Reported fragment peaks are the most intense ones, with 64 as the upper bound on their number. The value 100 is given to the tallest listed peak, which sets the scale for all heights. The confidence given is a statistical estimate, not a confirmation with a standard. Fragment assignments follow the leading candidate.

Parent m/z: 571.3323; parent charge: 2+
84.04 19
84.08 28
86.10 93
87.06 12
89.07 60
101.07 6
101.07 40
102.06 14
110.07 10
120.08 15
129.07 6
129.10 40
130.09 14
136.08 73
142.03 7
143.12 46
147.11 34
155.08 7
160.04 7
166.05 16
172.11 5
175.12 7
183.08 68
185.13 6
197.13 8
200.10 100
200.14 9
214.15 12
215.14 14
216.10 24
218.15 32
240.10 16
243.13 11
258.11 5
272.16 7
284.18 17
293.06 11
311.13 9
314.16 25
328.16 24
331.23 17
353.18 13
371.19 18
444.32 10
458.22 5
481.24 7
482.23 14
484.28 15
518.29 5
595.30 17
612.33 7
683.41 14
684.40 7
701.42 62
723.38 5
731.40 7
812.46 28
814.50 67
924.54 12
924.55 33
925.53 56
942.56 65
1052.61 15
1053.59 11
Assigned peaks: y1 at 147.11, y2 at 218.15, y3 at 331.23, y4 at 444.32, y6 at 701.42, y7 at 814.50, y8 at 942.56, b2 at 200.10, b3 at 328.16, y1-H2O at 129.10, y1-NH3 at 130.09, y2-H2O at 200.14, y6-H2O at 683.41, y8-H2O at 924.55, y8-NH3 at 925.53, y9-H2O at 1052.61, y9-NH3 at 1053.59, b2-NH3 at 183.08, b3-NH3 at 311.13, a2 at 172.11, LA internal at 185.13, IE-CO internal at 215.14, EQ-H2O internal at 240.10, IE internal at 243.13, EQ internal at 258.11, QIE-H2O internal at 353.18, QIE internal at 371.19, IEQL internal at 484.28, imm(E-H2O) at 84.04, imm(K-NH3) at 84.08, imm(L/I) at 86.10, imm(Q) at 101.07, imm(E) at 102.06
Call: AQQIEQLLAK
Confidence: 0.99
Mods: none | Molecular formula: C50H88N14O16 | Theoretical neutral mass: 1140.6503 Da | Intensity explained: 67% | Organism: Flavobacterium johnsoniae | Measured neutral mass: 1140.650 Da

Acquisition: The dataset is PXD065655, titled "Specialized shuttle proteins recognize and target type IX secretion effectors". Source organism: Flavobacterium johnsoniae. Sample details: strain: CJ1827 (streptomycin-resistant derivative of ATCC 17061); material: cell lysate; medium: Casitone Yeast Extract (CYE); extract: anti-GFP co-immunoprecipitation after DSSO cross-linking. The digest was prepared with trypsin. MS instrument: Q Exactive Plus. Fragment peaks have been charge-reduced to 1+ wherever their charge could be determined.